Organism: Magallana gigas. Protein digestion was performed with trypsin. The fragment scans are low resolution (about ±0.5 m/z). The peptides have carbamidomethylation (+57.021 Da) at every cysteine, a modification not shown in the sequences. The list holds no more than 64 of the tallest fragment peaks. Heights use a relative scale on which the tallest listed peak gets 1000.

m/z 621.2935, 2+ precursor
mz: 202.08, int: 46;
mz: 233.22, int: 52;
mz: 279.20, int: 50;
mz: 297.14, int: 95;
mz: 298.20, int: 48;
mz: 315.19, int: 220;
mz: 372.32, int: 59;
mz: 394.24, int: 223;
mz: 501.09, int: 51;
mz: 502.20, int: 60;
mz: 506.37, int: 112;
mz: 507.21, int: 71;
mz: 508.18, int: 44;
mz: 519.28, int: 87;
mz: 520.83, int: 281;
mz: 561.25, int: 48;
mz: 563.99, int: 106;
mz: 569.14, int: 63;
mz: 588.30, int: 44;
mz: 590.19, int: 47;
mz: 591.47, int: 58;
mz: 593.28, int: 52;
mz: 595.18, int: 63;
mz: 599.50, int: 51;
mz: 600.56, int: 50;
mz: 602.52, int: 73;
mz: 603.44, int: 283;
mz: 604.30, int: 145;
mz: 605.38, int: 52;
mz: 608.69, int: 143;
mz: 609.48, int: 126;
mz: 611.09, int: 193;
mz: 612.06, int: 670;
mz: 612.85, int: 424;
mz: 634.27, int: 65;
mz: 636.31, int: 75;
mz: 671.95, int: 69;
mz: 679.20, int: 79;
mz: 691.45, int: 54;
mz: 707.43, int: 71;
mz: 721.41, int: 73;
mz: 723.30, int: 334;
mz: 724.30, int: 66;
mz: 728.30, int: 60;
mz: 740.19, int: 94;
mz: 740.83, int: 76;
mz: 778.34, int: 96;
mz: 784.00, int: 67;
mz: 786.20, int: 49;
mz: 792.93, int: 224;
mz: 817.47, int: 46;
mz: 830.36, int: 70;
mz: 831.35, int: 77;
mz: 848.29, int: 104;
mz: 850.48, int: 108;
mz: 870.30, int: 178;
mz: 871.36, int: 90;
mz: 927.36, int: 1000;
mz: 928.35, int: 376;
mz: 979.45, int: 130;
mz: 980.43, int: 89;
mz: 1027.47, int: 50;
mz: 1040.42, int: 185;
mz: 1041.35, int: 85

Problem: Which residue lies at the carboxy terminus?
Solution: Lysine (K)

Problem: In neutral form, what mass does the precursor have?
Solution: 1240.572 Da, i.e. (m/z − 1.00728) × 2.

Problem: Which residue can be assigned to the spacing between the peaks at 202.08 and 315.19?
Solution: Between the peaks lies a gap of 113.11, matching leucine or isoleucine (L/I), for which the residue mass is 113.08.

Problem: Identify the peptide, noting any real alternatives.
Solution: NSIGFSEISCK (confidence 99%)

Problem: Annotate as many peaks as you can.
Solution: 202.08 is b2 | 297.14 is b3-H2O | 315.19 is b3 | 394.24 is y3 | 502.20 is b5-NH3 | 507.21 is y4 | 519.28 is b5 | 520.83 is y9^2+ | 588.30 is b6-H2O | 612.06 is p-H2O^2+ | 636.31 is y5 | 723.30 is y6 | 724.30 is y6 isotope | 830.36 is b8-H2O | 831.35 is b8-NH3 | 848.29 is b8 | 870.30 is y7 | 871.36 is y7 isotope | 927.36 is y8 | 928.35 is y8 isotope | 1040.42 is y9 | 1041.35 is y9 isotope

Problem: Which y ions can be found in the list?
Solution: y3, y4, y5, y6, y7, y8 and y9.

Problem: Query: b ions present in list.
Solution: b2, b3, b5 and b8.

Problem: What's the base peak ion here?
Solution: m/z 927.36 corresponds to y8, i.e. the last 8 residues (GFSEISCK), charge 1+.

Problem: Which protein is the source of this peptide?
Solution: ATP-dependent DNA helicase Q5 (CGI_10009874, K1PJD2), residues 982 to 992; the same sequence is also encoded elsewhere (other genes: 4).